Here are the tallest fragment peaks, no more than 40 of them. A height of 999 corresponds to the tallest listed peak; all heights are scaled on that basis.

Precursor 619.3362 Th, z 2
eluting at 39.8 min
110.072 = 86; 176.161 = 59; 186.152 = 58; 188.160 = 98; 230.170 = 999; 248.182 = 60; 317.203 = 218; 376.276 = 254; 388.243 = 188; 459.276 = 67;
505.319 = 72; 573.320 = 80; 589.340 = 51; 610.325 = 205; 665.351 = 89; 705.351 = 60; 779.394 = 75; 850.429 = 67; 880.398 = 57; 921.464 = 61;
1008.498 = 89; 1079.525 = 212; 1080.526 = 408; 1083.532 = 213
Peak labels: 376.276 y1 | 505.319 y2 | 665.351 y3 | 779.394 y4 | 850.429 y5 | 921.464 y6 | 317.203 b1 | 388.243 b2 | 459.276 b3 | 573.320 b4 | 610.325 precursor-18^2+ | 230.170 tag ion
Match: (tmt)-SAANC(cam)EK(tmt)
Assignment confidence: 0.99
Mods: a TMT 6/10/11-plex tag on the N-terminus, carbamidomethylation on C5 and a TMT 6/10/11-plex tag on K7
Formula: C45[13C]8H90N12[15N]2O17S
Share of listed intensity explained: 62%
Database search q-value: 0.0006
Organism: Felis catus
Observed mass: 1236.658 Da
Order taken from the database: none

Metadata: The sample originates from Felis catus. The peptides result from digestion with trypsin. The peptides were measured on Q Exactive.